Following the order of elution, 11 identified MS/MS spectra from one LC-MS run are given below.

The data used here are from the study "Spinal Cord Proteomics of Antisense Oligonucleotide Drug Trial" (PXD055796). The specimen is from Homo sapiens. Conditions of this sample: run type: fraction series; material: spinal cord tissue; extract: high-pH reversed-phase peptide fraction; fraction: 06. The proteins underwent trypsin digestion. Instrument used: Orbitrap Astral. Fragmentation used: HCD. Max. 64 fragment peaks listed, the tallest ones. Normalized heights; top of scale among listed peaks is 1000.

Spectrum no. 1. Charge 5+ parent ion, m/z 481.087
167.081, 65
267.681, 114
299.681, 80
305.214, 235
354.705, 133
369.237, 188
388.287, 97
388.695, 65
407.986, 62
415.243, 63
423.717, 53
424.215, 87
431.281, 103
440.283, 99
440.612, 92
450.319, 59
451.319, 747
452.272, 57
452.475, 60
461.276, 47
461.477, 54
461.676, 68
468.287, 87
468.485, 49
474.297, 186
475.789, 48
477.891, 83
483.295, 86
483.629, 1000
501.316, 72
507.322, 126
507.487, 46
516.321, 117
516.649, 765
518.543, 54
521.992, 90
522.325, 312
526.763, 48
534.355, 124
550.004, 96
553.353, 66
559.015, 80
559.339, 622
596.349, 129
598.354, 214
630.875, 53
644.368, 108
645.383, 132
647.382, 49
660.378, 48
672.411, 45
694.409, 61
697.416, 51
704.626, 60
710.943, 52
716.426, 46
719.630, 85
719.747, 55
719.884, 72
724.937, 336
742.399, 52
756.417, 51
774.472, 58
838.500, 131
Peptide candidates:
1. [TMTpro]-RK[TMTpro]PDTIEVQQM[Oxidation]K[TMTpro] (95%)
Matched peaks:
| m/z | ion |
|---|---|
| 267.681 | y2-CH4SO++ |
| 299.681 | y2++ |
| 305.214 | intact tag |
| 369.237 | b4+++ |
| 440.612 | b6+++ |
| 451.319 | y1 |
| 468.287 | precursor-CH4SO^5 |
| 468.485 | precursor-CH4SO^5 M+1 |
| 483.629 | b7+++ |
| 516.649 | b8+++ |
| 534.355 | y2-CH4SO |
| 553.353 | b4++ |
| 559.339 | b9+++ |
| 598.354 | y2 |
| 716.426 | b7-NH3++ |
| 724.937 | b7++ |
| 774.472 | b8++ |
| 838.500 | b9++ |

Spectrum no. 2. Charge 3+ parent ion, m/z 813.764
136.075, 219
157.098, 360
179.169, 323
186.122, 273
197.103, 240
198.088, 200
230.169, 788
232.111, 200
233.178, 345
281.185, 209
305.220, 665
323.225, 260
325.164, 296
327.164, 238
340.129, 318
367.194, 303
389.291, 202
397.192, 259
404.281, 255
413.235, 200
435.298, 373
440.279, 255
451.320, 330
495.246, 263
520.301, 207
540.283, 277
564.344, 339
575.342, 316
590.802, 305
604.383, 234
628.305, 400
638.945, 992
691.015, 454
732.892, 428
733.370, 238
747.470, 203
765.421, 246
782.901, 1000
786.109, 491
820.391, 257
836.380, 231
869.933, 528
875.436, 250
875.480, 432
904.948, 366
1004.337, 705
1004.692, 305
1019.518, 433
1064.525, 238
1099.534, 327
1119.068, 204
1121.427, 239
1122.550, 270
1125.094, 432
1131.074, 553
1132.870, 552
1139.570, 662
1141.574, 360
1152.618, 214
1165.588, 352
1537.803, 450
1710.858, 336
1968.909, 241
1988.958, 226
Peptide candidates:
1. [TMTpro]-SQSWSRGSPSTVSSSYK[TMTpro] (90%)
Matched peaks:
| m/z | ion |
|---|---|
| 136.075 | immonium Y |
| 451.320 | y1 |
| 520.301 | b2 |
| 590.802 | b8++ |
| 733.370 | b11++ |
| 782.901 | b12++ |
| 869.933 | b14++ |
| 875.480 | y5 |
| 904.948 | b15-NH3++ |
| 1019.518 | b6-NH3 |
| 1988.958 | b16 |

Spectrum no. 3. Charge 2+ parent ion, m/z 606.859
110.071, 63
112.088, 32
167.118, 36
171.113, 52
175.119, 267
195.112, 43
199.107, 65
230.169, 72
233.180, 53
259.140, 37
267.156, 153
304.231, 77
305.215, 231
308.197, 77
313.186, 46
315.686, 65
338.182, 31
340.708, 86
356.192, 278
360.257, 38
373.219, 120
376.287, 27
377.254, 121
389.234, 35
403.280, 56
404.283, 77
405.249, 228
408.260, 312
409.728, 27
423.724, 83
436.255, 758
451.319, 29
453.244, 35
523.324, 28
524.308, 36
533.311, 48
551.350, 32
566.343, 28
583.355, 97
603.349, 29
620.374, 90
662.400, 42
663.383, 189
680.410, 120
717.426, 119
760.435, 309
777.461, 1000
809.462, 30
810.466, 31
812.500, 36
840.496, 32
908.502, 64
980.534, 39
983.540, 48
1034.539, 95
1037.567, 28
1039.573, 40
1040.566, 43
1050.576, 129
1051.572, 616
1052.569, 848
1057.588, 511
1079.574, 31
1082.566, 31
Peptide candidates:
1. [TMTpro]-MPPPLPTR (98%)
Matched peaks:
| m/z | ion |
|---|---|
| 112.088 | immonium R-NH3 |
| 167.118 | internal-PP-CO |
| 171.113 | internal-PT-CO |
| 175.119 | y1 |
| 195.112 | internal-PP |
| 199.107 | internal-PT |
| 259.140 | y2-NH3 |
| 305.215 | intact tag |
| 308.197 | internal-PPL |
| 340.708 | y6++ |
| 356.192 | y3-NH3 |
| 373.219 | y3 |
| 389.234 | y7++ |
| 405.249 | internal-PPPL |
| 408.260 | a1 |
| 436.255 | b1 |
| 533.311 | b2 |
| 583.355 | y5 |
| 603.349 | internal-PPPLPT |
| 662.400 | y6-H2O |
| 663.383 | y6-NH3 |
| 680.410 | y6 |
| 760.435 | y7-NH3 |
| 777.461 | y7 |
| 812.500 | a5 |
| 840.496 | b5 |

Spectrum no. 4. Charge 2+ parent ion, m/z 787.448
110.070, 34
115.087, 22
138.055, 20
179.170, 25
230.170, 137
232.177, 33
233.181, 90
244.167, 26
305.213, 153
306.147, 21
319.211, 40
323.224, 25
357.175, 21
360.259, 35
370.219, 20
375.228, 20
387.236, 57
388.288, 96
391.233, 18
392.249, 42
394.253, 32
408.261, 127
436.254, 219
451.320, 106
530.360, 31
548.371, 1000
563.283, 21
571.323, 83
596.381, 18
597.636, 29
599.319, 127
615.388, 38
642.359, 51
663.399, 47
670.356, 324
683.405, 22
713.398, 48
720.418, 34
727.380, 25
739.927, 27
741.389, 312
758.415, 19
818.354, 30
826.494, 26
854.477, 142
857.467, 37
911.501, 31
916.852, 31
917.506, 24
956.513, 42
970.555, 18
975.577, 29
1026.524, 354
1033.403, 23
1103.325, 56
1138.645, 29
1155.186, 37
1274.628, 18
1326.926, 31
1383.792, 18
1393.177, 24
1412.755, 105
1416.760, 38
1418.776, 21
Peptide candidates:
1. [TMTpro]-MYAALGDPK[TMTpro] (99%)
Matched peaks:
| m/z | ion |
|---|---|
| 305.213 | intact tag |
| 306.147 | internal-YAA |
| 357.175 | internal-ALGD |
| 408.261 | a1 |
| 436.254 | b1 |
| 451.320 | y1 |
| 530.360 | y2-H2O |
| 548.371 | y2 |
| 571.323 | a2 |
| 599.319 | b2 |
| 642.359 | a3 |
| 663.399 | y3 |
| 670.356 | b3 |
| 713.398 | a4 |
| 720.418 | y4 |
| 741.389 | b4 |
| 854.477 | b5 |
| 911.501 | b6 |
| 975.577 | y7 |
| 1026.524 | b7 |
| 1138.645 | y8 |

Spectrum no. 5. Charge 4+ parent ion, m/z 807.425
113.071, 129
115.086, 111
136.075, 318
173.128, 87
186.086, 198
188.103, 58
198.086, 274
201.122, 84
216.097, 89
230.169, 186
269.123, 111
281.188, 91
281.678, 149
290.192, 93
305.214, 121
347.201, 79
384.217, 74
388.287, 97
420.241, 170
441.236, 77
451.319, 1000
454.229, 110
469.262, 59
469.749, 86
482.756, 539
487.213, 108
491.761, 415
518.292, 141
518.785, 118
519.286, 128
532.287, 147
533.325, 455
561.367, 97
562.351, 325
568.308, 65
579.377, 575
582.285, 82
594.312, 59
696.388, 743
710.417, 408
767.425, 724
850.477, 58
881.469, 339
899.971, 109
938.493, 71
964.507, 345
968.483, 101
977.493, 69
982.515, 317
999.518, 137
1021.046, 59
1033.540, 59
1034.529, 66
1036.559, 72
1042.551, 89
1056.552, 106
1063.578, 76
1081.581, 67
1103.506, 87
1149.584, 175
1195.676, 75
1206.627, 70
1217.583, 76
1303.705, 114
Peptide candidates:
1. [TMTpro]-DLYANTVLSGGTTM[Oxidation]YPGIADRMQK[TMTpro] (85%)
Matched peaks:
| m/z | ion |
|---|---|
| 136.075 | immonium Y |
| 173.128 | internal-TV-CO |
| 186.086 | internal-AN |
| 188.103 | internal-NT-CO |
| 198.086 | internal-NT-H2O |
| 201.122 | internal-TV |
| 216.097 | internal-NT |
| 281.678 | y2-NH3++ |
| 290.192 | y2++ |
| 305.214 | intact tag |
| 347.201 | y3-NH3++ |
| 420.241 | b1 |
| 451.319 | y1 |
| 454.229 | internal-PGIAD |
| 533.325 | b2 |
| 561.367 | y2-H2O |
| 562.351 | y2-NH3 |
| 579.377 | y2 |
| 696.388 | b3 |
| 710.417 | y3 |
| 767.425 | b4 |
| 881.469 | b5 |
| 964.507 | b6-H2O |
| 982.515 | b6 |
| 1063.578 | b7-H2O |
| 1081.581 | b7 |

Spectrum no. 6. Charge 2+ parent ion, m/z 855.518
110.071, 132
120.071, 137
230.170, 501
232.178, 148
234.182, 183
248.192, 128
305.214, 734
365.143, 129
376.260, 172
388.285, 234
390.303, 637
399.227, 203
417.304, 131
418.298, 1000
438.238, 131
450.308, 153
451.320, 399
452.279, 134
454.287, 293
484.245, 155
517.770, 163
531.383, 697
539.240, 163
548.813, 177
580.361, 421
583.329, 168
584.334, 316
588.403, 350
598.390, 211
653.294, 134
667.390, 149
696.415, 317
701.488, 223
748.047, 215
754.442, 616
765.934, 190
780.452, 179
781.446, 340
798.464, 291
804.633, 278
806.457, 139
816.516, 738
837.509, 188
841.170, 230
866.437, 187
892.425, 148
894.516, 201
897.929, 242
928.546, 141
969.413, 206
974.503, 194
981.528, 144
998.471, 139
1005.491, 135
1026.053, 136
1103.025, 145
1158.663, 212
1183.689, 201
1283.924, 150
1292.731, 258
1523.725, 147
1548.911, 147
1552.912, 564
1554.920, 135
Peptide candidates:
1. [TMTpro]-IIGIDINSEK[TMTpro] (99%)
Matched peaks:
| m/z | ion |
|---|---|
| 305.214 | intact tag |
| 390.303 | a1 |
| 418.298 | b1 |
| 451.320 | y1 |
| 531.383 | b2 |
| 580.361 | y2 |
| 588.403 | b3 |
| 667.390 | y3 |
| 701.488 | b4 |
| 781.446 | y4 |
| 816.516 | b5 |
| 894.516 | y5 |
| 1292.731 | y9 |

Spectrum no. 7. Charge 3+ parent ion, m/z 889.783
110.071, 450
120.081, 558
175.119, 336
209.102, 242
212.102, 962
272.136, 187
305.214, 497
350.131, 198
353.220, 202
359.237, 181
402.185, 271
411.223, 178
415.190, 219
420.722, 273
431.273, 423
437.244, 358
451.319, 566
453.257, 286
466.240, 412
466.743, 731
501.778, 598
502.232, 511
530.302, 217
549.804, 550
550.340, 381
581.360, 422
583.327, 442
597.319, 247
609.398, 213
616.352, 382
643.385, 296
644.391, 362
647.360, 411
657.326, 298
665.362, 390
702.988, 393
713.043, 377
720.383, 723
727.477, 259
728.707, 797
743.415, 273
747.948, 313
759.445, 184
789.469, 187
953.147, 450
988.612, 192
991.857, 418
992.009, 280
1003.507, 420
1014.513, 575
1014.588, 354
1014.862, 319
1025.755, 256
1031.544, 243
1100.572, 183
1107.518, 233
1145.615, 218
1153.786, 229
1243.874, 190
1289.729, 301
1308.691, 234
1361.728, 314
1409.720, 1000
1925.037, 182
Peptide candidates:
1. [TMTpro]-MFHPNVYADGSIC[Carbamidomethyl]LDILQNR (90%)
Matched peaks:
| m/z | ion |
|---|---|
| 110.071 | immonium H |
| 120.081 | immonium F |
| 175.119 | y1 |
| 272.136 | y2-NH3 |
| 305.214 | intact tag |
| 466.240 | b5++ |
| 502.232 | internal-IC[Carbamidomethyl]LD |
| 530.302 | y4 |
| 583.327 | b2 |
| 597.319 | b7++ |
| 643.385 | y5 |
| 720.383 | b3 |
| 1014.513 | y8-NH3 |
| 1031.544 | y8 |

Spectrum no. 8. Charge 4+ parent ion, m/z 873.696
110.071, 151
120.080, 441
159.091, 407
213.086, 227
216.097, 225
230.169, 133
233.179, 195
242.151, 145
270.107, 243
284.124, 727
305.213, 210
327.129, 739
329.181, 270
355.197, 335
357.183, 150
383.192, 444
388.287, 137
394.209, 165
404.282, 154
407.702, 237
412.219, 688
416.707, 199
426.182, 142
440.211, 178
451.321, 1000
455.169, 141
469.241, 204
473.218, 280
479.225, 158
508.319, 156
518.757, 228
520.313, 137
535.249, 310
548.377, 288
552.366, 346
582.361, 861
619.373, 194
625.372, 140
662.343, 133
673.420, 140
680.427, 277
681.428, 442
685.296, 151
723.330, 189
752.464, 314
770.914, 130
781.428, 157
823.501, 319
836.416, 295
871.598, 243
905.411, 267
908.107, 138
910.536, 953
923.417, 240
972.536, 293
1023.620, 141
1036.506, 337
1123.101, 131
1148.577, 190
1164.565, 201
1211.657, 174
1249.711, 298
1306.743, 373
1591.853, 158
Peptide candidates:
1. [TMTpro]-NENC[Carbamidomethyl]TLQFEAAWALTNIASGTSQQTK[TMTpro] (90%)
Matched peaks:
| m/z | ion |
|---|---|
| 120.080 | immonium F |
| 159.091 | immonium W |
| 216.097 | internal-ASG |
| 305.213 | intact tag |
| 329.181 | internal-LTN |
| 451.321 | y1 |
| 552.366 | y2 |
| 662.343 | b3 |
| 680.427 | y3 |
| 905.411 | b5-H2O |
| 923.417 | b5 |
| 1036.506 | b6 |
| 1164.565 | b7 |
| 1211.657 | y9 |

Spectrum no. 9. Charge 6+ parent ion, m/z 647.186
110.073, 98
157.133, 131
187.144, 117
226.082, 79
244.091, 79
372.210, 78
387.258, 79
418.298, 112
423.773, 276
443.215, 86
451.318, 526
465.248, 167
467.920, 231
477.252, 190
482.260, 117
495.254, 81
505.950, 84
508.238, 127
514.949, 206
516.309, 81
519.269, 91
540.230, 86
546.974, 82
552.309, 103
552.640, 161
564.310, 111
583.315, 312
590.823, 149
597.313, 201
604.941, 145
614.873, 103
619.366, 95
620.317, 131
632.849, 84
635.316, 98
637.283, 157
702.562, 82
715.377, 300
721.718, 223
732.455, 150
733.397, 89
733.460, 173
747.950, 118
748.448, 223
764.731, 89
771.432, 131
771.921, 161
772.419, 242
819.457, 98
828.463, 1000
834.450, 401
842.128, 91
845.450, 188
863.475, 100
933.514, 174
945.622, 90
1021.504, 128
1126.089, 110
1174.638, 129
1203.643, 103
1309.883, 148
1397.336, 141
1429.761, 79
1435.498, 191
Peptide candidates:
1. [TMTpro]-SGNTFRPEVHLLPPPSEELALNELVTLTC[Carbamidomethyl]LAR (90%)
Matched peaks:
| m/z | ion |
|---|---|
| 110.073 | immonium H |
| 443.215 | internal-EELA |
| 477.252 | b10+++ |
| 508.238 | internal-PPPSE |
| 514.949 | b11+++ |
| 519.269 | y4 |
| 540.230 | internal-PPSEE |
| 552.640 | b12+++ |
| 597.313 | b8++ |
| 620.317 | y5 |
| 637.283 | internal-PPPSEE |
| 715.377 | b10++ |
| 721.718 | b17+++ |
| 733.397 | y6 |
| 764.731 | b18+++ |
| 771.921 | b11++ |
| 772.419 | b11++ M+1 |
| 819.457 | b12-H2O++ |
| 828.463 | b12++ |
| 834.450 | y7 |
| 933.514 | y8 |
| 1429.761 | b10 |

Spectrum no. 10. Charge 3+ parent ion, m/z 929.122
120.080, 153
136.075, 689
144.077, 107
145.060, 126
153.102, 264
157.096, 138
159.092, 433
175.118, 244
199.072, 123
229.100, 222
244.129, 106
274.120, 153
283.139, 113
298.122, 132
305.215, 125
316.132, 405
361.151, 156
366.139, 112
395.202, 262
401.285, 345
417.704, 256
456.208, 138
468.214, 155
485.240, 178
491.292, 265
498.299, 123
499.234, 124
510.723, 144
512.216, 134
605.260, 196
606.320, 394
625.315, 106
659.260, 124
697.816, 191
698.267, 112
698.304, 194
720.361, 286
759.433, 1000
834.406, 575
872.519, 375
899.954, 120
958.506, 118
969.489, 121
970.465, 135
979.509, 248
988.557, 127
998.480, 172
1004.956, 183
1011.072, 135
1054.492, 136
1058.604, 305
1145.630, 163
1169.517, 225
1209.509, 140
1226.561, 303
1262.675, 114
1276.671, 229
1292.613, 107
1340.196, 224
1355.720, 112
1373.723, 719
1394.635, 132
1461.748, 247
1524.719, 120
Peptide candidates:
1. [TMTpro]-WDNNYGDGVSPMSWIGSVDILR (99%)
Matched peaks:
| m/z | ion |
|---|---|
| 136.075 | immonium Y |
| 145.060 | internal-GS |
| 157.096 | internal-GV |
| 159.092 | immonium W |
| 175.118 | y1 |
| 229.100 | internal-PM |
| 244.129 | internal-GVS |
| 274.120 | internal-SW |
| 298.122 | internal-SPM-H2O |
| 305.215 | intact tag |
| 316.132 | internal-SPM |
| 401.285 | y3 |
| 491.292 | b1 |
| 498.299 | y4-H2O |
| 606.320 | b2 |
| 720.361 | b3 |
| 759.433 | y7 |
| 834.406 | b4 |
| 872.519 | y8 |
| 1054.492 | b6 |
| 1058.604 | y9 |
| 1145.630 | y10 |
| 1169.517 | b7 |
| 1209.509 | b8-NH3 |
| 1276.671 | y11 |
| 1355.720 | y12-H2O |
| 1373.723 | y12 |
| 1394.635 | b10-H2O |

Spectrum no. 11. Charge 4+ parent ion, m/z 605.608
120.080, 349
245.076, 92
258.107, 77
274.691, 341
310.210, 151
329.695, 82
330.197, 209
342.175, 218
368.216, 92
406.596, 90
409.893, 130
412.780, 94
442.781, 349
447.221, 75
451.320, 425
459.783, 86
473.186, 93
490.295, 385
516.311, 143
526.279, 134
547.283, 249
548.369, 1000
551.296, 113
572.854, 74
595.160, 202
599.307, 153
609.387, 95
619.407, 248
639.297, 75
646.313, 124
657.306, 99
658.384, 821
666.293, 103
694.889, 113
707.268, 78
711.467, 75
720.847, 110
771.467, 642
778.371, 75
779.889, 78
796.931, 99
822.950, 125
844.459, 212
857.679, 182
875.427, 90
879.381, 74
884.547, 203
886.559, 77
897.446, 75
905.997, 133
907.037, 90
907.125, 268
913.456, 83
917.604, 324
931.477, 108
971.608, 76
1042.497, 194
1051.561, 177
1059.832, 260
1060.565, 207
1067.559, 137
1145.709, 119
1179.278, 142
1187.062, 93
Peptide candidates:
1. [TMTpro]-NAPAIIFIDELDAIAPK[TMTpro] (99%)
Matched peaks:
| m/z | ion |
|---|---|
| 120.080 | immonium F |
| 245.076 | internal-DE |
| 274.691 | y2++ |
| 310.210 | y3++ |
| 451.320 | y1 |
| 459.783 | y6++ |
| 473.186 | internal-DELD |
| 490.295 | b2 |
| 548.369 | y2 |
| 619.407 | y3 |
| 658.384 | b4 |
| 694.889 | y10++ |
| 771.467 | b5 |
| 884.547 | b6 |